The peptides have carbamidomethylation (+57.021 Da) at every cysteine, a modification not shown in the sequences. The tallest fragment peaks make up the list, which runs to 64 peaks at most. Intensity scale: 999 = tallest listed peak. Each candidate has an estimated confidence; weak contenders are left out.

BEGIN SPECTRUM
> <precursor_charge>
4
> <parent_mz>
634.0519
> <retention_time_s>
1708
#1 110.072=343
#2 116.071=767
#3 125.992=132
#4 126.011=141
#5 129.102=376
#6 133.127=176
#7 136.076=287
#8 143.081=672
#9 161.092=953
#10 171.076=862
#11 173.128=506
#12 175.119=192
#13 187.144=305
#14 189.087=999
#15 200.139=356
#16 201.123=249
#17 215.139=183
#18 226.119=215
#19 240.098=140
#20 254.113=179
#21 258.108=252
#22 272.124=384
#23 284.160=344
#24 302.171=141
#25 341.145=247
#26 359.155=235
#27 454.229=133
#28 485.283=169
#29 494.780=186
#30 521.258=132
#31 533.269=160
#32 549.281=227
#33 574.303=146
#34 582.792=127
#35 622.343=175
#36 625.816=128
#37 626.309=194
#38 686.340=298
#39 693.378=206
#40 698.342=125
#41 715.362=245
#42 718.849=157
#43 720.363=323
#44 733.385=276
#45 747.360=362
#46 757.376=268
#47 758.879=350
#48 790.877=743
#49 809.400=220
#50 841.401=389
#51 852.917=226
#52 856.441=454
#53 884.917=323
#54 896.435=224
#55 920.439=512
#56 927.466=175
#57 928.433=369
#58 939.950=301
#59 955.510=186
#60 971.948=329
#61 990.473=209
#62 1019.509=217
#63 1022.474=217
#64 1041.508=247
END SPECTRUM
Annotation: 110.072 (imm(H)) | 136.076 (imm(Y)) | 161.092 (a2) | 171.076 (b2-H2O) | 173.128 (internal-SL-CO) | 175.119 (y1) | 187.144 (internal-LT-CO) | 189.087 (b2) | 201.123 (internal-SL) | 215.139 (internal-LT) | 272.124 (b3-H2O) | 284.160 (internal-TSL-H2O) | 302.171 (internal-TSL) | 359.155 (b4-H2O) | 485.283 (y4-CH4SO) | 549.281 (y4) | 574.303 (y9^2) | 622.343 (y5-CH4SO) | 686.340 (y5) | 693.378 (y6-CH4SO) | 715.362 (y13-CH4SO^2) | 718.849 (y12^2) | 747.360 (y13^2) | 757.376 (y6) | 758.879 (y14-CH4SO^2) | 790.877 (y14^2) | 809.400 (y15-CH4SO^2) | 841.401 (y15^2) | 852.917 (y16-CH4SO^2) | 856.441 (y7-CH4SO) | 884.917 (y16^2) | 896.435 (y17-CH4SO^2) | 920.439 (y7) | 928.433 (y17^2) | 939.950 (y18-CH4SO^2) | 955.510 (y8-CH4SO) | 971.948 (y18^2) | 990.473 (y19-CH4SO^2) | 1019.509 (y8) | 1022.474 (y19^2)
Leading candidate: STTSLTSSSTSGSSDKVYAHQM[Oxidation]VR (99%)
Elemental formula: C102H169N31O42S; Theoretical neutral mass: 2532.1762 Da; Mass error: +0.9 ppm; Bond coverage: 16 of 23; Protein: DNA mismatch repair protein Mlh1 (MLH1, P40692); Location: 362-385; Protein's organism: Homo sapiens; Order not fixed by the main ion series: S1-T2, T3-L5, S13-D15, Q21-V23

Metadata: The sample analysed here came from Homo sapiens. Conditions of this sample: strain: DG75; material: Burkitt lymphoma cells; extract: phosphotyrosine enrichment; method: Q Exactive LC-MS/MS. Digest: trypsin. Frag. method: HCD.